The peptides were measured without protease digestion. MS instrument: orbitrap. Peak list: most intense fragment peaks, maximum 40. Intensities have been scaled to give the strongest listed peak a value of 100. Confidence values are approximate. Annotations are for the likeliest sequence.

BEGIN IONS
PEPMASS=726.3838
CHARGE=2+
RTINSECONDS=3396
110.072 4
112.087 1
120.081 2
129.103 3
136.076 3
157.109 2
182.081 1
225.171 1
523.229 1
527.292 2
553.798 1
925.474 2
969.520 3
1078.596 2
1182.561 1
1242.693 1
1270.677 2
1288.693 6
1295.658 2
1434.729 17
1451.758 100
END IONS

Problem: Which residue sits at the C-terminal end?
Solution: Y, tyrosine.

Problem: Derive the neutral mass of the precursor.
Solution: With 1.00728 as the proton mass, (m/z − 1.00728) × 2 = 1450.753 Da.

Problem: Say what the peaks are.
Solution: imm H 110.07; imm R-NH3 112.09; imm F 120.08; imm Y 136.08; y1 182.08; y4 523.23; b4 527.29; b9-NH3++ 553.80; y7 925.47; b8-NH3 969.52; y9 1182.56; b10 1270.68; y10 1295.66; prec 1451.76

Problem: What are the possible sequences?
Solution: RIQEFVRGHFY [very high]

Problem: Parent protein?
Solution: Glycogen [starch] synthase, muscle (GYS1, P13807), residues 303 to 313.

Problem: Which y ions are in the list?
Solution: y1, y4, y7, y9 and y10.